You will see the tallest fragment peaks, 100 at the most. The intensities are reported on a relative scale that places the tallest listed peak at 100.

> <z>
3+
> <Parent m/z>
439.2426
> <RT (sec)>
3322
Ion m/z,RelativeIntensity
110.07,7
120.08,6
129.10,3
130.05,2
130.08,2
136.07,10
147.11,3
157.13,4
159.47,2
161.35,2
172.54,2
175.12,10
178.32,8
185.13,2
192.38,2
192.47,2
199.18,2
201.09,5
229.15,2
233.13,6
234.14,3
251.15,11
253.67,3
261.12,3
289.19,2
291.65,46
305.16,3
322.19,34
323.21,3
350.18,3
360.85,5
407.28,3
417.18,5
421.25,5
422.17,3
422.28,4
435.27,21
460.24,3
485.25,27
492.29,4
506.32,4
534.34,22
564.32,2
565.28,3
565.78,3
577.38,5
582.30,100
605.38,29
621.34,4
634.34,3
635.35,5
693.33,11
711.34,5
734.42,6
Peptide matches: {"LHALVAEPYFR": "99%"}
Mods: none
Formula: C63H94N16O15
Mass error: -1.9 ppm
Share of listed intensity explained: 80%
Bonds covered: 8 of 10
From protein: Endoplasmic oxidoreductin 1 (FGENESH: predicted gene_2.61, A0A0K3CCY4)
Protein's organism: Rhodotorula toruloides
Order taken from the database: L1-H2, Y9-F10
Fragment assignments:
| m/z | ion |
|---|---|
| 582.30 | y4 |
| 291.65 | y4++ |
| 322.19 | b3 |
| 605.38 | b6 |
| 485.25 | y3 |
| 534.34 | b5 |
| 435.27 | b4 |
| 251.15 | b2 |
| 693.33 | y5-H2O |
| 175.12 | y1 |
| 136.07 | Y immonium |
| 110.07 | H immonium |
| 120.08 | F immonium |
| 233.13 | int PY-CO |
| 734.42 | b7 |
| 577.38 | a6 |
| 201.09 | int AE |
| 421.25 | int HALV |
| 711.34 | y5 |
| 157.13 | int AL-CO |
| 261.12 | int PY |
| 407.28 | a4 |
| 305.16 | y2-NH3 |
| 185.13 | int AL |

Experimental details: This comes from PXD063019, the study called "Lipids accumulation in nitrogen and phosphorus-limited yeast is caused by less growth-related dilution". Species listed for the study: Yarrowia lipolytica and Rhodotorula toruloides. Recorded for this sample: strain: IFO0880; material: cells; method: label-free data-dependent acquisition, Orbitrap Fusion Lumos. Proteolysis: trypsin. Frag. method: HCD.